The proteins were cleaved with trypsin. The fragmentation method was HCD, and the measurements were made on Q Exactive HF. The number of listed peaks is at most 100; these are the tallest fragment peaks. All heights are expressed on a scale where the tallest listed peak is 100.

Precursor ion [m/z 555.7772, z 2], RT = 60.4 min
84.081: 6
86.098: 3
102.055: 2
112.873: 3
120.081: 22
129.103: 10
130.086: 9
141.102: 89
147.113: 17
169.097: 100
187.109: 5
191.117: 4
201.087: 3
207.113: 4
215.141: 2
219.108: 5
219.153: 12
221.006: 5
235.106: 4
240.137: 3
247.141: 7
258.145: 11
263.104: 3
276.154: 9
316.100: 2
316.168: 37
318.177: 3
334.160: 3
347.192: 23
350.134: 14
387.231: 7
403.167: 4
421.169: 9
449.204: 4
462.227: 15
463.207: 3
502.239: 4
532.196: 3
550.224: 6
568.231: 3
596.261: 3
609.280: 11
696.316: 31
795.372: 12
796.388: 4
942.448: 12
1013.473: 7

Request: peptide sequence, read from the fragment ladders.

Charge 2+ and m/z 555.7772 put the neutral mass of the precursor at 1109.540 Da.

y ions in order from the C-terminus, measured from water plus a proton (19.018):
y1 147.113: +128.095 = K
y2 276.154: +129.041 = E
y3 347.192: +71.038 = A
y4 462.227: +115.035 = D
y5 609.280: +147.053 = F
y6 696.316: +87.036 = S
y8 942.448: +246.132 = possibly F + V (order not shown)
Final y -> MH+: 168.10 = possibly A + P (order not shown)

Beginning at a proton (1.007), read the b ions from the N-terminus:
b2 169.097: +168.090 = possibly A + P (order not shown)
b3 316.168: +147.071 = F

Joining the ladders at b 316.168 and y 696.316: 99.07 = V

Putting the steps together: <168.090>FVSFDAEK. This is not a full sequence.

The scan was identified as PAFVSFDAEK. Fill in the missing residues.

168.090 = PA (calculated 168.090)
Total: 1109.539 Da calculated, 1109.540 Da from the precursor.

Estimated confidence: 0.99
Assigned peaks: 147.113: y1, 276.154: y2, 347.192: y3, 462.227: y4, 609.280: y5, 696.316: y6, 942.448: y8, 169.097: b2, 316.168: b3, 129.103: y1-H2O, 130.086: y1-NH3, 258.145: y2-H2O, 141.102: a2, 187.109: internal VS, 201.087: internal AE, 207.113: internal SF-CO, 235.106: internal SF, 247.141: internal FV, 263.104: internal FD, 350.134: internal SFD, 421.169: internal SFDA, 449.204: internal VSFD, 84.081: Imm-K-NH3, 102.055: Imm-E, 120.081: Imm-F